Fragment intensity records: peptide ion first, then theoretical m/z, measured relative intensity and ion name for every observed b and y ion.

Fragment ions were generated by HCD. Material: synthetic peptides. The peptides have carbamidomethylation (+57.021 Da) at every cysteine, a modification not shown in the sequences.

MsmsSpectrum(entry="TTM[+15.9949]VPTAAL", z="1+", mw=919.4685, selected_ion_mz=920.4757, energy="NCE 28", ions={274.176: (2, "y3"), 350.138: (27, "b3"), 375.224: (2, "y4"), 449.206: (20, "b4"), 472.277: (100, "y5"), 546.259: (3, "b5"), 571.345: (8, "y6"), 647.307: (3, "b6"), 718.344: (13, "b7"), 789.381: (12, "b8")})

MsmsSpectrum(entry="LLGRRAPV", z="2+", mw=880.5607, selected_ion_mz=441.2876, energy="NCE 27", ions={215.139: (85, "y2"), 227.175: (53, "b2"), 286.176: (15, "y3"), 298.703: (53, "b5^2"), 328.204: (12, "y6^2"), 334.222: (100, "b6^2"), 384.746: (21, "y7^2"), 440.298: (9, "b4"), 442.277: (18, "y4"), 596.399: (15, "b5"), 655.400: (12, "y6")})

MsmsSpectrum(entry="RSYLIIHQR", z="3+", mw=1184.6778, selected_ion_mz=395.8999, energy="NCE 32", ions={175.119: (40, "y1"), 220.622: (22, "y3^2"), 244.140: (6, "b2"), 277.164: (5, "y4^2"), 303.178: (32, "y2"), 333.706: (1, "y5^2"), 407.204: (61, "b3"), 440.236: (96, "y3"), 442.261: (1, "b7^2"), 520.288: (100, "b4"), 553.320: (62, "y4"), 633.372: (47, "b5"), 666.405: (14, "y5"), 746.456: (8, "b6"), 779.489: (2, "y6")})

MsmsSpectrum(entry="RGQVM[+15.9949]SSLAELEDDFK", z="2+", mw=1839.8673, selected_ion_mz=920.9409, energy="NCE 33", ions={147.113: (41, "y1"), 214.130: (1, "b2"), 294.181: (100, "y2"), 342.188: (3, "b3"), 409.208: (29, "y3"), 438.224: (3, "b8^2"), 441.257: (7, "b4"), 473.742: (9, "b9^2"), 524.235: (24, "y4"), 538.264: (7, "b10^2"), 588.292: (5, "b5"), 594.806: (2, "b11^2"), 653.278: (15, "y5"), 675.324: (3, "b6"), 762.356: (6, "b7"), 766.362: (15, "y6"), 875.440: (14, "b8"), 895.404: (5, "y7"), 946.477: (16, "b9"), 966.441: (6, "y8"), 1075.520: (34, "b10"), 1079.526: (3, "y9"), 1166.558: (3, "y10"), 1188.604: (10, "b11"), 1317.647: (6, "b12"), 1432.674: (5, "b13"), 1547.701: (19, "b14"), 1694.769: (2, "b15")})

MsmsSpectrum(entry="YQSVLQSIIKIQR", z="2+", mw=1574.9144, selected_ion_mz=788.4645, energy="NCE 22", ions={175.119: (31, "y1"), 292.129: (76, "b2"), 303.178: (14, "y2"), 379.161: (14, "b3"), 416.262: (36, "y3"), 478.230: (9, "b4"), 544.357: (57, "y4"), 549.853: (10, "y9^2"), 591.314: (14, "b5"), 642.904: (100, "y11^2"), 657.441: (30, "y5"), 706.933: (12, "y12^2"), 770.525: (24, "y6"), 857.557: (68, "y7"), 985.615: (88, "y8"), 1098.699: (86, "y9"), 1284.800: (57, "y11")})

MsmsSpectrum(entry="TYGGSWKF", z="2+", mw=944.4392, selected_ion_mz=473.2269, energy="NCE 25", ions={166.086: (16, "y1"), 265.118: (20, "b2"), 294.181: (6, "y2"), 322.140: (3, "b3"), 422.703: (6, "y7^2"), 480.261: (3, "y3"), 567.293: (2, "y4"), 624.314: (6, "y5"), 681.336: (100, "y6"), 780.367: (3, "b7"), 844.399: (9, "y7")})